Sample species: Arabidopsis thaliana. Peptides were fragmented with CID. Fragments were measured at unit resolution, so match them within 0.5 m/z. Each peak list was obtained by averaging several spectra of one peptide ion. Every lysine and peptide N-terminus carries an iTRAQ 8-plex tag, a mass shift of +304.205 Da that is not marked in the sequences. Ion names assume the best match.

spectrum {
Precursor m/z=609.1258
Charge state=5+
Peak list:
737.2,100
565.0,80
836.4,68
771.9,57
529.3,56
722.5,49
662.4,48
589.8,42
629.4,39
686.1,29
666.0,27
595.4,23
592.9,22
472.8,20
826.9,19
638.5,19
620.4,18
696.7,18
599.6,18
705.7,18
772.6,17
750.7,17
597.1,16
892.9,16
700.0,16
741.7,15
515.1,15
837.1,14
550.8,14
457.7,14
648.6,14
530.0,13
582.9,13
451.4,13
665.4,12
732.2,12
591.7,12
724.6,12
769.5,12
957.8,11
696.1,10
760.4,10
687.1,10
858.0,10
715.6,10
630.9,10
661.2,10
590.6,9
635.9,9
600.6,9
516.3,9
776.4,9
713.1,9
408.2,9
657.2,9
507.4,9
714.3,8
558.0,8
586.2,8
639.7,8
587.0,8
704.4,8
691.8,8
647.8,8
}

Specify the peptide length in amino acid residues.
The peptide has 22 residues.

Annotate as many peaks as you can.
y1: 451.4
y6++: 529.3
y8++: 629.4
b10++: 666.0
b11++: 722.5
b12++: 771.9
b13++: 836.4
b14++: 892.9
y10++ or y17+++: 750.7

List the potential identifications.
DSNDGSEHALLVELEALENHLK
Probability correct: 99%
Close rivals: nothing close

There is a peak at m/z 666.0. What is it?
Identity of m/z 666.0: b10++ - the first 10 residues (DSNDGSEHAL), charge 2+.

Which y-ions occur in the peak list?
y1, y6 and y8.

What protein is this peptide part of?
Glutathione S-transferase DHAR1, mitochondrial (DHAR1, Q9FWR4), residues 114 to 135.